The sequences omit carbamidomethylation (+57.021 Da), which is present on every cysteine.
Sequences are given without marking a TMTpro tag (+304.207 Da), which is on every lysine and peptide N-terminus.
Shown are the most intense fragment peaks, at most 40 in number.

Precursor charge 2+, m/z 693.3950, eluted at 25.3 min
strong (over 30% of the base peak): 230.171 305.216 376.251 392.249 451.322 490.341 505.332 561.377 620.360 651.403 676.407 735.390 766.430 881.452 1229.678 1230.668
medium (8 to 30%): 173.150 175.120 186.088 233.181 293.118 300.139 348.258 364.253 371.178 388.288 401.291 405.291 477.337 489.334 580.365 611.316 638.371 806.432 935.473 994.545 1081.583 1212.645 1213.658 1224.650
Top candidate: SVEDAEK
Confidence: possible
Lower-ranked matches: VSEDAEK (unlikely)
Annotation (first sequence):
* 305.216 = whole tag
* 364.253 = a1
* 392.249 = b1
* 451.322 = y1
* 580.365 = y2
* 620.360 = b3
* 651.403 = y3
* 735.390 = b4
* 766.430 = y4
* 806.432 = b5
* 935.473 = b6
* 994.545 = y6

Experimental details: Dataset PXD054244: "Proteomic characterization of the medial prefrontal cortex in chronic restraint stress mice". Sampled organism(s): Mus musculus. Experimental condition: material: medial prefrontal cortex. For digestion, trypsin was used. The spectra were recorded on Orbitrap Fusion Lumos.